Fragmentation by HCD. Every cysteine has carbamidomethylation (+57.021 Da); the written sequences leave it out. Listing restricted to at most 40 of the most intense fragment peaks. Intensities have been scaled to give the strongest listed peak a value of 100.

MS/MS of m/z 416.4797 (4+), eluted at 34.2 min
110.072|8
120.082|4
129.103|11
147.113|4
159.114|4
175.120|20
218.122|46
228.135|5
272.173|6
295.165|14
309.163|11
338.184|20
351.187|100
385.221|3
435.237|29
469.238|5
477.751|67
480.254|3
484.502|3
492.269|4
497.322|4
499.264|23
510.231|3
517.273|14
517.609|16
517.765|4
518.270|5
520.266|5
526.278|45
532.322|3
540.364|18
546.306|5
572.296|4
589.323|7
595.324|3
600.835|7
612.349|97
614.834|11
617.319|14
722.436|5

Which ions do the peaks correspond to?
y1+ = 175.120 | y2+ = 338.184 | y3+ = 435.237 | y3++ = 218.122 | y4+ = 572.296 | y7++ = 477.751 | y8++ = 526.278 | y8+++ = 351.187 | y12+++ = 517.273 | b2+ = 228.135 | b4+ = 497.322 | b5+ = 612.349 | b9++ = 546.306 | b10++ = 614.834 | y7-NH3++ = 469.238 | y8-NH3++ = 517.765 | b5-NH3+ = 595.324 | int(LRD) = 385.221 | int(NLRD) = 499.264 | int(PREH) = 520.266 | int(PPREH) = 617.319 | Imm-H = 110.072 | y12+++ isotope = 517.609 | y8-NH3++ isotope = 518.270

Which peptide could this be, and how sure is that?
LNLRDPPREHPYR
Certainty: almost certain, 99%